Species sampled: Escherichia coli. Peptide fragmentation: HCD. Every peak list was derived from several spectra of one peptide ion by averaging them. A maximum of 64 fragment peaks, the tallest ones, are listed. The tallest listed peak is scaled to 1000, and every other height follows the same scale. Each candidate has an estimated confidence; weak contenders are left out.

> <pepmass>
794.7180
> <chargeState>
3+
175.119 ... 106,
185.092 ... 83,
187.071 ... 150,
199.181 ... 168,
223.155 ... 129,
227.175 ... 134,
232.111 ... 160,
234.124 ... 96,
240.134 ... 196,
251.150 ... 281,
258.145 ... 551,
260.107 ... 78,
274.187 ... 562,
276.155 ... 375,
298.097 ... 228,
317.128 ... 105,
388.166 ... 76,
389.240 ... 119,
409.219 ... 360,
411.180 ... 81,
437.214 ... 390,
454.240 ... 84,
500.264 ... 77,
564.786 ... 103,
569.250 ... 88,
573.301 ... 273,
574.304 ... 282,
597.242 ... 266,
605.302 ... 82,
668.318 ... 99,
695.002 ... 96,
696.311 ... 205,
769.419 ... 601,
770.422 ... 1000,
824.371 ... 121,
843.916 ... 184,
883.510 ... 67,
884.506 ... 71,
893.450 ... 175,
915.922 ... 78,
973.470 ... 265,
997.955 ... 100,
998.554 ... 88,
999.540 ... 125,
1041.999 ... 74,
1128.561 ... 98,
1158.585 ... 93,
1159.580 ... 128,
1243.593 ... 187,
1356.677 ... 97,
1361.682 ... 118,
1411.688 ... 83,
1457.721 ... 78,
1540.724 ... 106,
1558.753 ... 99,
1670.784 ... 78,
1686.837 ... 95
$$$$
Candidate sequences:
  GELHC(cam)VGATTLDEYRQYIEK, almost certain, 99%
Modifications: carbamidomethylation on C5
Molecular formula: C103H160N28O35S
Share of listed intensity explained: 46%
Taxon: Escherichia coli
Residues whose order the peaks leave open: G1-E2, G7-A8, Y14-Q16, E19-K20
Peak annotations: y2+ +EK at 276.155, y3+ +I at 389.240, y7++ at 500.264, y8+ +E at 1128.561, y8++ at 564.786, y9+ +D at 1243.593, y10+ +L at 1356.677, y11+ +T at 1457.721, y12+ +T at 1558.753, y14+ +GA at 1686.837, y14++ at 843.916, y15++ +V at 893.450, y16++ +C(cam) at 973.470, y17++ +H at 1041.999, y17+++ at 695.002, b2+ +GE at 187.071, b4+ +LH at 437.214, b5+ +C(cam) at 597.242, b6+ +V at 696.311, b8+ +GA at 824.371, b16++ at 915.922, y2-H2O+ at 258.145, a4+ at 409.219, a5+ at 569.250, a6+ at 668.318, internal C(cam)VG at 317.128, internal C(cam)VGA at 388.166, internal LHC(cam) at 411.180